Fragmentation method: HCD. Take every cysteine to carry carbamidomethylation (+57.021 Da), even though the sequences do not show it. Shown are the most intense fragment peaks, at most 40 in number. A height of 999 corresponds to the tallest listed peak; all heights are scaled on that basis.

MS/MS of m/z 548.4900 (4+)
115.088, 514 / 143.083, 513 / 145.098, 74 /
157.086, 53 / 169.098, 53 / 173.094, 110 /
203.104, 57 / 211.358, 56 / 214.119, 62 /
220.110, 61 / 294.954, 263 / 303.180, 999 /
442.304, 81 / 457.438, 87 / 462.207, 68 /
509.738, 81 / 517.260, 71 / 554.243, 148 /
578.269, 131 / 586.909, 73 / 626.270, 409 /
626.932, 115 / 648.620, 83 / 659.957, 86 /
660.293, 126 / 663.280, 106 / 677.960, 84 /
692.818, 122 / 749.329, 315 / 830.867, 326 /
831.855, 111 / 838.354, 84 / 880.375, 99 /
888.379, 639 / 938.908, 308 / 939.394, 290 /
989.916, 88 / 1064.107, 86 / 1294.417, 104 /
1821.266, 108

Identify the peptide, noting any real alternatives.
AAATTDYNNNHEGREEDQR (90%)

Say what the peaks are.
115.088 = a2, 143.083 = b2, 145.098 = internal-AT-CO, 173.094 = internal-AT, 203.104 = internal-TT, 214.119 = b3, 303.180 = y2, 509.738 = y8 2+, 554.243 = y13 3+, 578.269 = y9 2+, 626.270 = y15 3+, 659.957 = y16 3+, 660.293 = y16 3+ isotope, 749.329 = y12 2+, 830.867 = y13 2+, 888.379 = y14 2+, 938.908 = y15 2+